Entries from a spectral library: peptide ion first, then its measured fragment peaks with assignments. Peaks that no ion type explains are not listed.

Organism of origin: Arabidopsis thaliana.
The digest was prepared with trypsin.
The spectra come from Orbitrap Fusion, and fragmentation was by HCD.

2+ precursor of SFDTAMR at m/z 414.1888
104.053 35 imm M
112.087 15 imm R-NH3
120.081 316 imm F
158.092 62 y1-NH3
175.119 152 y1
207.113 999 a2
235.107 78 b2
263.102 30 internal FD
270.108 70 internal DTA-H2O
288.121 30 internal DTA
289.133 66 y2-NH3
306.159 36 y2
350.135 17 b3
360.170 35 y3-NH3
377.196 85 y3
460.232 21 y4-H2O
478.244 328 y4
575.260 75 y5-H2O
576.250 23 y5-NH3
593.270 558 y5
740.336 23 y6
Confidence: very strong, 99%

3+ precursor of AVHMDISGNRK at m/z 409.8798
86.096 378 imm L/I
104.052 90 imm M
110.071 849 imm H
112.087 23 imm R-NH3
129.102 70 y1-H2O
143.117 442 a2
147.112 65 y1
171.112 71 b2
201.122 114 internal IS
220.108 40 b4++
237.134 106 internal VH
237.642 120 y4++
241.111 77 internal HM-CO
247.074 70 internal MD
269.106 307 internal HM
277.623 71 b5++
281.158 215 y5++
290.161 197 b3-H2O
308.171 380 b3
328.173 67 internal GNR
337.698 34 y6++
353.177 211 y9+++
384.133 709 internal HMD
415.202 101 internal SGNR
417.255 80 y3
439.211 60 b4
457.248 84 y4-NH3
460.732 100 y8++
474.278 753 y4
483.202 140 internal VHMD
497.215 83 internal HMDI
529.263 218 y9++
543.300 110 y5-H2O
544.285 142 y5-NH3
554.237 590 b5
561.309 999 y5
656.388 39 y6-H2O
667.326 72 b6
674.393 215 y6
772.392 56 y7-NH3
789.419 360 y7
903.439 35 y8-NH3
920.455 186 y8
Confidence: very strong, 99%

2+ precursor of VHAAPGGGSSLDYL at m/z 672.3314
110.071 43 imm H
132.101 72 y1
136.076 999 imm Y
155.081 36 internal PG
173.128 33 internal SL-CO
201.124 56 internal SL
209.103 89 internal HA
229.119 38 internal LD
237.135 153 b2
251.103 279 internal DY-CO
279.098 93 internal DY
295.166 343 y2
295.655 41 b7++
308.173 226 b3
316.152 70 internal SLD
324.167 86 b8++
356.157 48 internal PGGGS
358.678 68 b9-H2O++
379.210 364 b4
402.194 161 b10-H2O++
458.736 56 b11-H2O++
525.254 53 b12++
533.277 36 b6
590.301 61 b7
606.779 42 b13++
647.329 102 b8
716.346 99 b9-H2O
734.360 117 b9
803.380 189 b10-H2O
821.391 179 b10
934.479 91 b11
965.451 59 y10
1031.479 40 b12-H2O
1049.504 684 b12
1212.567 71 b13
Confidence: very strong, 99%

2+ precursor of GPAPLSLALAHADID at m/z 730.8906
110.071 126 imm H
127.086 539 a2
141.102 65 internal PA-CO
155.081 999 b2
169.097 110 internal PA
183.149 622 internal PL-CO
198.124 103 a3
201.123 86 internal LS
208.108 161 b3-H2O
209.104 133 internal AH
211.144 344 internal PL
226.119 488 b3
247.129 91 y2
254.151 43 internal SLA-H2O
272.161 54 internal SLA
280.167 103 internal PLS-H2O
295.178 43 a4
298.177 259 internal PLS
300.156 56 internal ADI
323.172 110 b4
324.131 97 internal HAD
385.245 44 internal LSLA
395.168 98 internal AHAD
408.261 162 a5
411.261 75 internal PLSL
436.257 110 b5
437.215 83 internal HADI
482.297 119 internal PLSLA
523.289 53 b6
570.253 504 y5
595.383 85 internal PLSLAL
607.831 62 b13++
609.331 81 y12-H2O++
618.336 409 y12++
636.372 57 b7
641.289 282 y6
664.376 173 b14++
754.373 238 y7
825.411 400 y8
938.494 234 y9
1007.514 70 y10-H2O
1025.526 782 y10
1138.609 220 y11
1214.658 47 b13
1217.649 44 y12-H2O
1235.662 659 y12
1306.698 177 y13
Confidence: very strong, 99%

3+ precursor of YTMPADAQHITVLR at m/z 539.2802
104.052 110 imm M
110.071 48 imm H
136.075 430 imm Y
141.101 51 internal PA-CO
169.097 40 internal PA
175.118 111 y1
237.122 260 a2
247.107 276 b2-H2O
265.118 217 b2
284.123 167 internal PAD
288.203 47 y2
355.160 82 internal PADA
369.734 49 y6++
378.146 35 b3-H2O
387.272 40 y3
407.561 109 y11+++
415.164 23 internal MPAD
424.759 21 y7-H2O++
425.247 33 y7-NH3++
469.283 66 y8++
483.219 91 internal PADAQ
488.319 247 y4
518.280 26 y9-NH3++
526.795 133 y9++
553.799 26 y10-NH3++
562.313 199 y10++
601.402 223 y5
601.833 62 y11-H2O++
602.321 41 y11-NH3++
610.840 999 y11++
620.279 65 internal PADAQH
676.360 186 y12++
738.460 332 y6
866.517 147 y7
937.558 112 y8
1052.581 139 y9
1123.617 120 y10
1220.671 97 y11
Confidence: very strong, 99%

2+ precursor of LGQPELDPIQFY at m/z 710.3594
101.071 220 imm Q
120.080 999 imm F
136.075 188 imm Y
171.113 59 b2
182.081 488 y1
183.149 131 internal PI-CO
211.144 112 internal PI
227.103 153 internal PE
248.140 84 internal QF-CO
276.135 60 internal QF
299.173 220 b3
326.171 95 internal LDP
329.150 534 y2
339.203 356 internal PIQ
340.188 211 internal PEL
439.197 248 y3-H2O
454.229 160 internal DPIQ
455.215 719 internal PELD
457.206 52 y3
486.270 80 internal PIQF
525.266 131 b5
638.352 196 b6
665.353 107 internal PELDPI
667.348 99 y5
735.366 147 b7-H2O
753.380 335 b7
850.430 75 b8
963.513 226 b9
1091.574 113 b10
Confidence: very strong, 99%